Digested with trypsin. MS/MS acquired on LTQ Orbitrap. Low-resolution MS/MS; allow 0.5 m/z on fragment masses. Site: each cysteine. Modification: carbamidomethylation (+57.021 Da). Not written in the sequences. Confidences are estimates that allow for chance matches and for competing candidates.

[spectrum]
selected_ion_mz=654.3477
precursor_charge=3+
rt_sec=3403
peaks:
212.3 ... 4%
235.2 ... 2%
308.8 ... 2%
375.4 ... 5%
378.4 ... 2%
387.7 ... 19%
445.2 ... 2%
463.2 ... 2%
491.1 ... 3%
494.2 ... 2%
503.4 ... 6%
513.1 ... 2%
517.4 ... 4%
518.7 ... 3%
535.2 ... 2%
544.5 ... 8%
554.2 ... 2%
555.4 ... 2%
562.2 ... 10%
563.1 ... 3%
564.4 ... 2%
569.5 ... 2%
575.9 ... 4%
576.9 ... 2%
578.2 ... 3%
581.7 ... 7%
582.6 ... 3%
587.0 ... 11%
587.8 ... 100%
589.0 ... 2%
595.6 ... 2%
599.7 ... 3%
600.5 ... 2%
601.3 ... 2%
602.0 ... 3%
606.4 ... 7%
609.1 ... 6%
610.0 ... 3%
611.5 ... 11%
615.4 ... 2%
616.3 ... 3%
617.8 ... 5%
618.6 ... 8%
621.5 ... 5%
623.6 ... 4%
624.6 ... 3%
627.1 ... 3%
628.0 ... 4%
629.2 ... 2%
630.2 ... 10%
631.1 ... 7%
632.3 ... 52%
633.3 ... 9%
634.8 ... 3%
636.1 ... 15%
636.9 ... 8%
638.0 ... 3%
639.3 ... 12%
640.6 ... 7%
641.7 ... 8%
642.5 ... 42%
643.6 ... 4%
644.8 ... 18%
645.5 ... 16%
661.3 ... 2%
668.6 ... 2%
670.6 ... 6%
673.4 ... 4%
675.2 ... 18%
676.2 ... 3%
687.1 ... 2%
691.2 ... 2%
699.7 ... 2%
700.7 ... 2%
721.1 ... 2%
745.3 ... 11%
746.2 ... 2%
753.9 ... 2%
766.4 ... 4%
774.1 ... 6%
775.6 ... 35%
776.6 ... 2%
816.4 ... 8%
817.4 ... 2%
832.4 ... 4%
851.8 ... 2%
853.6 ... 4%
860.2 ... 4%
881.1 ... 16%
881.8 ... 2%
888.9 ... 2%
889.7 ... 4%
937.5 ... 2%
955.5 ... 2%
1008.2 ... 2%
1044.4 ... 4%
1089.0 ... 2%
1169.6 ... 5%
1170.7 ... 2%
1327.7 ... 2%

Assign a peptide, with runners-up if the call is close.
EAPNPIHLTVDTGLQHGR[Label:13C(6)]
Assignment confidence: confident
Next best: none close

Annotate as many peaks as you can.
y3: 375.4
y4: 503.4
y5: 616.3
y7++: 387.7
y11++: 602.0
y12++: 670.6
y14++: 775.6
y15++: 832.4
y16++: 881.1
y16+++: 587.8
y17+++: 611.5
b12++: 644.8
b11-H2O: 1169.6
b11-H2O 13C: 1170.7

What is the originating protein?
Eukaryotic translation initiation factor 3 subunit F (Eif3f, Q9DCH4), residues 197 to 214.